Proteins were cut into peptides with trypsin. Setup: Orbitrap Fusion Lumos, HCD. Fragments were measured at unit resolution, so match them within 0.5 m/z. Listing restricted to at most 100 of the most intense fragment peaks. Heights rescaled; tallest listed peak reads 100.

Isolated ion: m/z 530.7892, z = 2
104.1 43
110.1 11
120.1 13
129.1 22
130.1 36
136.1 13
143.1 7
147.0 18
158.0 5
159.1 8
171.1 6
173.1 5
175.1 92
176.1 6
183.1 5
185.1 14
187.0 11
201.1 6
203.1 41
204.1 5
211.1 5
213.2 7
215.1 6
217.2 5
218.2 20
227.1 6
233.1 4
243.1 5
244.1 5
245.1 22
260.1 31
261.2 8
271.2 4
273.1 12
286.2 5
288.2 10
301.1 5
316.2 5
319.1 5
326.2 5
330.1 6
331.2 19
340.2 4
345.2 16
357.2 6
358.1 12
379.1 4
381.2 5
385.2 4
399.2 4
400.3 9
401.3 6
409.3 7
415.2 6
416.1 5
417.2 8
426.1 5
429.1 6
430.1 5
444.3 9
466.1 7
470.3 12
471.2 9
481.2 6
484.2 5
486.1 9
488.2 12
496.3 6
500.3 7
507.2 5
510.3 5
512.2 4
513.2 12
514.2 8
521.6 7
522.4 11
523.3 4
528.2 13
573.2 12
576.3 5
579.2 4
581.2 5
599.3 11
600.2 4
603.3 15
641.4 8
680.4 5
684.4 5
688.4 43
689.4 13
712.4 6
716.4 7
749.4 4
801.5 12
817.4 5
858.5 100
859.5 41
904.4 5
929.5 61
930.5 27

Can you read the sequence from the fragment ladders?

The precursor ion at m/z 530.7892 carries charge 2+, so its neutral mass is 1059.564 Da.

y series, C-terminal residue first, counted from water plus a proton (19.018):
y1 147.0: +128.0 = K/Q
y2 218.2: +71.2 = A
y3 331.2: +113.0 = L/I
y4 444.3: +113.1 = L/I
y5 573.2: +128.9 = E
y6 688.4: +115.2 = D
y7 801.5: +113.1 = L/I
y8 858.5: +57.0 = G
y9 929.5: +71.0 = A
What remains between the final y ion and the whole peptide (MH+)? 131.1 = M

b series | from N-terminus | start H+ (1.007):
b2 203.1: +202.1 = a gap that fits A + M, or C + V, or D + S, or T + T (order open)
b3 260.1: +57.0 = G
b5 488.2: +228.1 = a gap that fits D + L/I, or E + V, or M + P, or N + N (order open)

The peptide in the match is MAGLDEIIAK, at 1059.563 Da by calculation. These steps cannot tell L from I or K from Q.

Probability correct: 0.99
Ions assigned: 858.5 y8; 175.1 a2; 929.5 y9; 688.4 y6; 203.1 b2; 859.5 y8 isotope; 130.1 y1-NH3; 260.1 b3; 930.5 y9 isotope; 129.1 y1-H2O; 218.2 y2; 331.2 y3; 147.0 y1; 345.2 a4; 185.1 b2-H2O; 689.4 y6 isotope; 801.5 y7; 573.2 y5; 470.3 b5-H2O; 488.2 b5; 599.3 b6-H2O; 444.3 y4; 712.4 b7-H2O; 201.1 y2-NH3; 600.2 b6-H2O isotope